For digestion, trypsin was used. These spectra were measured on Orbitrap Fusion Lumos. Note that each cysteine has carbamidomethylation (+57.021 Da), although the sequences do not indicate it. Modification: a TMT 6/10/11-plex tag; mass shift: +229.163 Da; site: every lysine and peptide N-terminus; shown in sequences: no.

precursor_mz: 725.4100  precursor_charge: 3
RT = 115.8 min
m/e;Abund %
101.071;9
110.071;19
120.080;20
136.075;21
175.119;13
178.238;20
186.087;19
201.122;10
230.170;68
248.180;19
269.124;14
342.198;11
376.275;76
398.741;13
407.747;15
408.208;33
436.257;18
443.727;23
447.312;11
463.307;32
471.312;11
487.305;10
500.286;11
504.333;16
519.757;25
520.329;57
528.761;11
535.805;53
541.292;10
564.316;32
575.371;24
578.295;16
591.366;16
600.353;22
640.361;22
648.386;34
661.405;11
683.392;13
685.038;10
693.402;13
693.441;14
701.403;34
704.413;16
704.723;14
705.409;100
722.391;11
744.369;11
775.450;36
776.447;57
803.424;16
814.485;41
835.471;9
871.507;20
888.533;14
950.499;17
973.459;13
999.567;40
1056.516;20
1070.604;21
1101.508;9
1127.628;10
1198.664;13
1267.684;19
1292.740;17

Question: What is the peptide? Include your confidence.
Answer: LQETLGQAGASLAGGAGSK (0.99)

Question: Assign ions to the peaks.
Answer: immonium Q at 101.071; int. GQ at 186.087; int. SL at 201.122; whole tag at 230.170; y1 at 376.275; y2 at 463.307; b2 at 471.312; y3 at 520.329; y4 at 591.366; b3 at 600.353; y5 at 648.386; b4-H2O at 683.392; b4 at 701.403; y6 at 705.409; y7 at 776.447; b5 at 814.485; b6 at 871.507; b7 at 999.567; b8 at 1070.604; b9 at 1127.628; b10 at 1198.664; b11-H2O at 1267.684

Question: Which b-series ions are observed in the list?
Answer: b2, b3, b4, b5, b6, b7, b8, b9 and b10.

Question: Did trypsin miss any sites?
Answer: None were missed.

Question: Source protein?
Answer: Protein tyrosine phosphatase non-receptor type 23 (PTPN23, A0ABI8AR12), residues 484 to 502.